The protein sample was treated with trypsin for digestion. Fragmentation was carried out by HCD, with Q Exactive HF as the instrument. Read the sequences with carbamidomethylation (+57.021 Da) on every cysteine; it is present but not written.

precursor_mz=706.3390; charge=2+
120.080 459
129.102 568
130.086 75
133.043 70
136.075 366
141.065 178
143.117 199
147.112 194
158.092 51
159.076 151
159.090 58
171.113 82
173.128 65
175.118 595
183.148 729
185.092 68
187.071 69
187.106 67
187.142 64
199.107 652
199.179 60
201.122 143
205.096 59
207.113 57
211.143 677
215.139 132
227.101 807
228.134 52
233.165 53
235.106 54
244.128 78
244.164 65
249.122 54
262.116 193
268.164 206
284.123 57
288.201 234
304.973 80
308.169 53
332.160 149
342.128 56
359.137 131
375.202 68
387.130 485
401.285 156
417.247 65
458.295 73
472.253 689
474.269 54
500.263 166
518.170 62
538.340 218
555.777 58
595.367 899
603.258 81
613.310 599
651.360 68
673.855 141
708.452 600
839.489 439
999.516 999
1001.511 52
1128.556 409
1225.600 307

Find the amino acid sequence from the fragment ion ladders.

A neutral mass of 1410.663 Da follows from the precursor at m/z 706.3390 with charge 2+.

y ions read from the C-terminal end; the starting point is water plus a proton (19.018):
y1 175.118: +156.100 = R
y2 288.201: +113.083 = L/I
y3 401.285: +113.084 = L/I
y4 538.340: +137.055 = H
y5 595.367: +57.027 = G
y6 708.452: +113.085 = L/I
y7 839.489: +131.037 = M
y8 999.516: +160.027 = C(+57.02)
y9 1128.556: +129.040 = E
y10 1225.600: +97.044 = P
Delta mass, final y ion to intact peptide (MH+): 186.07 = a gap consistent with W, or A + D, or E + G

b series, N-terminal residue first, counted from a proton (1.007):
b ion 187.071: +186.064 = a gap consistent with W, or A + D, or E + G
b ion 284.123: +97.052 = P

Result: [gap 186.064]PECMLGHLLR, incomplete where a mass is shown. L is written for L/I.

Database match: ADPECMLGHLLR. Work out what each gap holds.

AD accounts for the 186.064 gap (calc. 186.064).
The peptide's calculated mass is 1410.675 Da.

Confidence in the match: secure, 99%
Peak identities: y8 (999.52); y5 (595.37); internal PE (227.10); internal PE-CO (199.11); y6 (708.45); y10^2+ (613.31); y1 (175.12); internal PEC (387.13); y7 (839.49); y9 (1128.56); y10 (1225.60); y2 (288.20); y4 (538.34); internal LG-CO (143.12); y8^2+ (500.26); y3 (401.29); a2 (159.08); internal LG (171.11); immonium C(cam) (133.04); b2 (187.07); internal PECM (518.17); y9-H2O^2+ (555.78); b3 (284.12); internal DPE (342.13); internal LGH (308.17); y1-NH3 (158.09)